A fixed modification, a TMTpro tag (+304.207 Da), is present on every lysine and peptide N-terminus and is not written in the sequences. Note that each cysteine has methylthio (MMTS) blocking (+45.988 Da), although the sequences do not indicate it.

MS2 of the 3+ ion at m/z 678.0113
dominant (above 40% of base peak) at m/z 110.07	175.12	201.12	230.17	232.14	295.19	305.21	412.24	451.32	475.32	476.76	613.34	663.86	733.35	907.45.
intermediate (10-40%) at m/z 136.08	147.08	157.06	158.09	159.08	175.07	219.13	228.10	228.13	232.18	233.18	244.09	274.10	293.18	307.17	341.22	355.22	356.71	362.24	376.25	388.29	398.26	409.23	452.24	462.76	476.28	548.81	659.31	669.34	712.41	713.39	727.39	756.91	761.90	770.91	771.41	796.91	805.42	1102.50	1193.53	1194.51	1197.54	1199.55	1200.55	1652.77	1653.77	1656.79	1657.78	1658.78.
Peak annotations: [(110.07, "immonium H"), (201.12, "y(2)-H2O+"), (219.13, "y(2)+"), (274.10, "int SAD"), (305.21, "cleaved tag"), (307.17, "b(3)++"), (356.71, "b(4)++"), (362.24, "b(1)+"), (476.28, "b(2)+"), (548.81, "b(7)++"), (613.34, "b(3)+"), (669.34, "b(9)-NH3++"), (712.41, "b(4)+"), (727.39, "b(10)++"), (761.90, "b(11)-H2O++"), (770.91, "b(11)++"), (771.41, "b(11)++ isotope"), (805.42, "b(12)-H2O++"), (907.45, "b(14)++"), (1653.77, "y(15)-NH3+")]
Top candidate: GNHVIRDEEVSSADIS (0.99)
PTMs: only the fixed ones
Calculated mass: 2031.0194 Da
Error: -3.6 ppm
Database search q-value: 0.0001
Protein match: Nucleoprotein TPR (TPR, P12270)
Protein positions: 512-527
Order taken from the database: I5-D7, E8-V10, S12-D14, I15-S16

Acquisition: Biological source: Homo sapiens. Experimental condition: strain: LNCaP; material: nuclear lysate. Protease used: trypsin. How were the spectra acquired? On Orbitrap Exploris 480, using HCD.